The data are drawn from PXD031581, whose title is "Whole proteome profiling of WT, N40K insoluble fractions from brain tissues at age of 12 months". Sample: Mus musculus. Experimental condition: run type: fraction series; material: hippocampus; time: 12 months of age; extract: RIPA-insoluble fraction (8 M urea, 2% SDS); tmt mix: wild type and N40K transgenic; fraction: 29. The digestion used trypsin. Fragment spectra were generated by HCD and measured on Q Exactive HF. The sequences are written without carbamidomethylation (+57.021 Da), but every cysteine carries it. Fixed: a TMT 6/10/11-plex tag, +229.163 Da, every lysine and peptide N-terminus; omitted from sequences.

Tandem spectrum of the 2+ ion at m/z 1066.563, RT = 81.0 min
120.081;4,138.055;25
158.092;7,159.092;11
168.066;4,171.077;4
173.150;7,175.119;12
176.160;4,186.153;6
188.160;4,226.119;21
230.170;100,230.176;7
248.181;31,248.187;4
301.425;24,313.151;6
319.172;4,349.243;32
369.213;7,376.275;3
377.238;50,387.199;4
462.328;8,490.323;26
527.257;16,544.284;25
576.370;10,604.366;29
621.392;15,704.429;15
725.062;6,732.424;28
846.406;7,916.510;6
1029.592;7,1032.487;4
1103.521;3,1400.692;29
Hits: {"FLNQPSLAWSSQPQSGR": 0.99}
Modified residues: only the fixed ones; Theoretical neutral mass: 2131.1013 Da; Share of listed intensity explained: 76%; Precursor neutral mass: 2131.111 Da
Annotated peaks: whole tag at 230.170; b1 at 377.238; a1 at 349.243; b3 at 604.366; y13 at 1400.692; b4 at 732.424; b2 at 490.323; y5 at 544.284; internal-QP at 226.119; y5-17 at 527.257; a4 at 704.429; y1 at 175.119; W immonium at 159.092; a3 at 576.370; a2 at 462.328; y8 at 846.406; y1-17 at 158.092; internal-PSLA at 369.213; b7 at 1029.592; internal-QPS at 313.151; b6 at 916.510; y9 at 1032.487; F immonium at 120.081; y3 at 319.172; y10 at 1103.521